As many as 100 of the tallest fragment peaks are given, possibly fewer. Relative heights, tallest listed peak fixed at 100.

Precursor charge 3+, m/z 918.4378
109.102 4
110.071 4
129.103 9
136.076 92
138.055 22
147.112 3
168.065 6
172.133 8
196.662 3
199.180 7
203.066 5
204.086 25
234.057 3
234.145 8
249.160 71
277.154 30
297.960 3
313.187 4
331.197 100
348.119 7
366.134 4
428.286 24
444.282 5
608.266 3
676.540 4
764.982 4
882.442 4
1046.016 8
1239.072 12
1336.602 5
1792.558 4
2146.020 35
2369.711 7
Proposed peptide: IYSDEGPDNVQLHNDAQVEANIPSK - fairly high
Elemental formula: C117H181N33O44 | Matched intensity: 71% | Bonds covered: 6 of 24 | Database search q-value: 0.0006 | Protein match: Cleavage and polyadenylation specificity factor subunit 2 (Tb11.03.0910, Q387M8) | Protein's organism: Trypanosoma brucei | Precursor neutral mass: 2752.292 Da | Residues the ladder does not order: I1-Y2, S3-E5, G6-N21
Peaks accounted for:
imm(H)	110.071
y1-H2O	129.103
imm(Y)	136.076
y1	147.112
internal-SD	203.066
y2	234.145
a2	249.160
b2	277.154
y3-H2O	313.187
y3	331.197
y4	444.282
b5	608.266
y23 2+	1239.072
y20	2146.020

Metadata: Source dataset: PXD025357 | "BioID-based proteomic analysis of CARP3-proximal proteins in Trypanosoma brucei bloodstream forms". Sample from Trypanosoma brucei. Sample details: material: cells; time: bloodstream form. The peptides result from digestion with trypsin. Which instrument? Q Exactive. Fragment m/z values are singly charged equivalents where a charge could be assigned, and as recorded otherwise.